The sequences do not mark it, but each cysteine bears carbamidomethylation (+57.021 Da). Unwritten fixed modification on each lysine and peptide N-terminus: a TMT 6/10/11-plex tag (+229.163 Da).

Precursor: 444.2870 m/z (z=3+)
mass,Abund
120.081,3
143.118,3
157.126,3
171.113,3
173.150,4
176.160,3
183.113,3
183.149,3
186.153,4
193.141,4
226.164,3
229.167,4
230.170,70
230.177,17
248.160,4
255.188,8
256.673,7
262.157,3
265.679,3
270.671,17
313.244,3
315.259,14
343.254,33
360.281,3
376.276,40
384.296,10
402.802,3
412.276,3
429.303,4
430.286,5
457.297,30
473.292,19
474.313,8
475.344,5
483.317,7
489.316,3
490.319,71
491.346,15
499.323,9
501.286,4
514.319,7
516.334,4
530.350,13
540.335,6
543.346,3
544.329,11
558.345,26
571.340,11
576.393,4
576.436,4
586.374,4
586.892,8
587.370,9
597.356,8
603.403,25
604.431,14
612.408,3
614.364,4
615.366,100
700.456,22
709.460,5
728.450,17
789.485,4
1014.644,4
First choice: LNTGILNK
Probability correct: 99%
Other candidates: -
Chemical formula: C54[13C]8H109N13[15N]2O16; Matched intensity: 67%; Organism: Homo sapiens; Order taken from the database: none
Fragment matches:
mz,ion
615.366,b4
490.319,y2
230.170,cleaved tag
376.276,y1
343.254,b1
457.297,b2
558.345,b3
603.403,y3
700.456,a5
473.292,y2-NH3
728.450,b5
315.259,a1
530.350,a3
587.370,a4
597.356,b4-H2O
540.335,b3-H2O
586.374,y3-NH3
429.303,a2
143.118,int GI-CO
171.113,int GI

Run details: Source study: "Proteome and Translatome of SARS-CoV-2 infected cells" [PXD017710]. Taxonomy: Homo sapiens. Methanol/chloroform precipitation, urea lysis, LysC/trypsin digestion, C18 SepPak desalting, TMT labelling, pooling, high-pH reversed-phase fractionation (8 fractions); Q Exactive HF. Recorded for this sample: run type: fraction series; material: cells; fraction: 7. Peptides were produced with trypsin as the protease. These are HCD spectra acquired on Q Exactive HF.